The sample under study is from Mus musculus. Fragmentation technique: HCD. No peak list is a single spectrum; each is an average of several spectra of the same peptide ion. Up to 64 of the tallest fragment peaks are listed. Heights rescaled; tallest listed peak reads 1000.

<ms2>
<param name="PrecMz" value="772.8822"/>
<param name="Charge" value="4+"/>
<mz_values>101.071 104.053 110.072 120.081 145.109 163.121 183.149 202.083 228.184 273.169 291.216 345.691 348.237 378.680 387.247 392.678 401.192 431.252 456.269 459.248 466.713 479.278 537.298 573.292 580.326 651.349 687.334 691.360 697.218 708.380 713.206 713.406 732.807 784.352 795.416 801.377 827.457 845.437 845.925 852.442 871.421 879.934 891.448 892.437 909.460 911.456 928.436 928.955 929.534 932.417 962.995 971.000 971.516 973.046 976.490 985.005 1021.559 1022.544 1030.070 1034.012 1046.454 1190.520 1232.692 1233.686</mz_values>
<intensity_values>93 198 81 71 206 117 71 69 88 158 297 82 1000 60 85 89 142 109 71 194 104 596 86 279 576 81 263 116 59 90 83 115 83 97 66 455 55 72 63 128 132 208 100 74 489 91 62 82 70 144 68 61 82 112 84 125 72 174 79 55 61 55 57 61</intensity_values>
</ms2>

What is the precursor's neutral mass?
With 1.00728 as the proton mass, (m/z − 1.00728) × 4 = 3087.500 Da.

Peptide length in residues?
25 residues long.

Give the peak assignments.
291.216: y1 +K[+144.1021]
348.237: y2 +G
479.278: y3 +M
580.326: y4 +T
708.380: y5 +Q
795.416: y6 +S
852.442: y7 +G
909.460: y8 +G
1022.544: y9 +L
1232.692: y11 +PL
273.169: b2 +[+144.1021]-GA
459.248: b3 +W
573.292: b4 +N
687.334: b5 +N
801.377: b6 +N
932.417: b7 +M
1046.454: b8 +N
1190.520: b10 +SG
691.360: y5-17
345.691: y5-18^2
891.448: y8-18
892.437: y8-17
651.349: y12-98^2
929.534: y16-98^2
973.046: y17-98^2
1030.070: y18-98^2
784.352: b6-17
879.934: b14-98^2
985.005: b16-98^2
431.252: a3
202.083: int. NS
387.247: int. NK[+144.1021]
101.071: imm Q
104.053: imm M
145.109: intact tag
1233.686: y11 M+1

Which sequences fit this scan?
[+144.1021]-GAWNNNMNSGLNK[+144.1021]S[+79.9663]PLLGGSQTMGK[+144.1021]
Estimated confidence: high, 98%

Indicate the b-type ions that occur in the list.
b2, b3, b4, b5, b6, b7, b8 and b10.

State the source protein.
Friend leukemia integration 1 transcription factor (Fli1, P26323), residues 228 to 252.

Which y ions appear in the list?
y1, y2, y3, y4, y5, y6, y7, y8, y9 and y11.